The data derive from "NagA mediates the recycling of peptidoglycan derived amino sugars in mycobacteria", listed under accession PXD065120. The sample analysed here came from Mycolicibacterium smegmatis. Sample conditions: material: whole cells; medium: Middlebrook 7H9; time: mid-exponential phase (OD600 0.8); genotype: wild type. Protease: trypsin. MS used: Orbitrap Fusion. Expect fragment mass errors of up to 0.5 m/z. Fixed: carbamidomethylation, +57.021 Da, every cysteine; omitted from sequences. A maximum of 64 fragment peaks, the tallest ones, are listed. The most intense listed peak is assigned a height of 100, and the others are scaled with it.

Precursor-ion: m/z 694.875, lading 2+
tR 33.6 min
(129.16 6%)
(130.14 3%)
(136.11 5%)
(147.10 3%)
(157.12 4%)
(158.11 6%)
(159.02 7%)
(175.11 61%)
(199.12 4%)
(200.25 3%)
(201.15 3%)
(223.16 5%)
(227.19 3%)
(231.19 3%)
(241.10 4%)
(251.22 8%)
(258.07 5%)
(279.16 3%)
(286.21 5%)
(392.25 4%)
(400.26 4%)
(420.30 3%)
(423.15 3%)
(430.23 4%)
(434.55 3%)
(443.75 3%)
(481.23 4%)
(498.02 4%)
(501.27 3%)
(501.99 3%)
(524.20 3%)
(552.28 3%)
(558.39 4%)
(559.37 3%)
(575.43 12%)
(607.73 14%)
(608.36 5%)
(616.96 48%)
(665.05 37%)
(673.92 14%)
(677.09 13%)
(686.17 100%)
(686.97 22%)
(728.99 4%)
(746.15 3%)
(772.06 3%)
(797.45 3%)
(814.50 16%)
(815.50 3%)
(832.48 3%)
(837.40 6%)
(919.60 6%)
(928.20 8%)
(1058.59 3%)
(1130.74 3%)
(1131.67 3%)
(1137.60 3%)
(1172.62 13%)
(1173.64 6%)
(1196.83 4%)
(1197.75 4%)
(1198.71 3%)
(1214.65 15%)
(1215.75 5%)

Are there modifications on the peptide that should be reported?
No, nothing to report.

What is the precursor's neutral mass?
The calculation (m/z − 1.00728) × 2 returns 1387.735 Da.

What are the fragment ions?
{"175.11": "y1", "575.43": "y4", "616.96": "y11++", "430.23": "b4", "501.27": "b5", "814.50": "b8", "1058.59": "b10", "1214.65": "b11", "157.12": "y1-H2O", "158.11": "y1-NH3", "558.39": "y4-NH3", "227.19": "b2-NH3", "797.45": "b8-NH3", "129.16": "a1", "607.73": "b11++ or y11-H2O++", "686.17": "parent-H2O++", "815.50": "b8 iso1"}

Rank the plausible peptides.
RSGEAVVDMLRR, probability 0.99

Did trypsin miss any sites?
missed=2; after R1 and R11.

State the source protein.
Dihydroxy-acid dehydratase (ilvD, I7FCR6), residues 249 to 260.

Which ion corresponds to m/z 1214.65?
m/z 1214.65 represents b11, namely the first 11 residues (RSGEAVVDMLR), charge 1+.